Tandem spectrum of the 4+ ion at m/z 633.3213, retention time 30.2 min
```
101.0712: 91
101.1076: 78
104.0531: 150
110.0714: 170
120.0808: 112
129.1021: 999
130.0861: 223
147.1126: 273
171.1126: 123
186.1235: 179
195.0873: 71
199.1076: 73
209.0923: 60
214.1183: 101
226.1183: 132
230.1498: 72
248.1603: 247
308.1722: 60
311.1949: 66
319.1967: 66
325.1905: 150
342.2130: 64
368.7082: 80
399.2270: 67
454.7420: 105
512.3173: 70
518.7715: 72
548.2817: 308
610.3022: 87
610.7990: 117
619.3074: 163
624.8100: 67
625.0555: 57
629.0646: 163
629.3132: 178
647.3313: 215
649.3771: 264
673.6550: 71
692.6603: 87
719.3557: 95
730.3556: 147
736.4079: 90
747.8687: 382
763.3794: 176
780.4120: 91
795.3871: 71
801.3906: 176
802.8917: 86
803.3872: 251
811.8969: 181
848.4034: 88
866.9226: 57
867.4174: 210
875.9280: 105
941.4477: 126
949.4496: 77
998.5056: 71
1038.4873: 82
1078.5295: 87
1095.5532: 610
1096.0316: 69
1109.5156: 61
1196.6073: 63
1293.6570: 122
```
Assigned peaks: [(147.1126, "y1 +K"), (248.1603, "y2 +T"), (319.1967, "y3 +A"), (736.4079, "y6 +RNF"), (368.7082, "y6^2"), (998.5056, "y8 +FD"), (1095.5532, "y9 +P"), (548.2817, "y9^2"), (1196.6073, "y10 +T"), (1293.6570, "y11 +P"), (647.3313, "y11^2"), (719.3557, "y13^2 +GS"), (747.8687, "y14^2 +G"), (811.8969, "y15^2 +Q"), (875.9280, "y16^2 +Q"), (941.4477, "y17^2 +M"), (673.6550, "y18^3 +H"), (1038.4873, "y19^2 +G"), (692.6603, "y19^3"), (730.3556, "y20^3 +L"), (763.3794, "y21^3 +V"), (801.3906, "y22^3 +N"), (342.2130, "b3 +KNV"), (512.3173, "b5 +LG"), (649.3771, "b6 +H"), (325.1905, "b6^2"), (780.4120, "b7 +M"), (454.7420, "b8^2 +Q"), (518.7715, "b9^2 +Q"), (619.3074, "b12^2 +GGS"), (795.3871, "b22^3"), (129.1021, "y1-H2O"), (130.0861, "y1-NH3"), (230.1498, "y2-H2O"), (1078.5295, "y9-NH3"), (802.8917, "y15-H2O^2"), (803.3872, "y15-NH3^2"), (866.9226, "y16-H2O^2"), (867.4174, "y16-NH3^2"), (226.1183, "b2-NH3"), (610.3022, "b12-H2O^2"), (610.7990, "b12-NH3^2"), (101.1076, "a1"), (629.0646, "parent-NH3^4"), (171.1126, "internal LG"), (186.1235, "internal NV-CO"), (195.0873, "internal GH"), (199.1076, "internal PT"), (214.1183, "internal NV"), (308.1722, "internal LGH"), (101.0712, "immonium Q"), (104.0531, "immonium M"), (110.0714, "immonium H"), (120.0808, "immonium F"), (629.3132, "parent-NH3^4 iso1")]
Sequence: KNVLGHMQQGGSPTPFDRNFATK
Match probability: 99%
Chemical formula: C110H172N34O33S | Monoisotopic mass: 2529.2547 Da | Precursor mass error: +0.6 ppm | Share of listed intensity explained: 93% | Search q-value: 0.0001 | Protein match: ATP-dependent 6-phosphofructokinase, muscle type (PFKM, P08237) | Residues: 656-678 | Order not fixed by the main ion series: G11-S12, F16-D17, R18-F20

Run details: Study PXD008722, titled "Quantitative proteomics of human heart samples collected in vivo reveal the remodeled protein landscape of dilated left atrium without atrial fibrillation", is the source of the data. Source organism: Homo sapiens. Sample conditions: material: right atrium biopsy; clinical group: mitral valve regurgitation; fraction: 5. Proteolysis was carried out with trypsin. MS2 spectra: HCD, acquired on Q Exactive.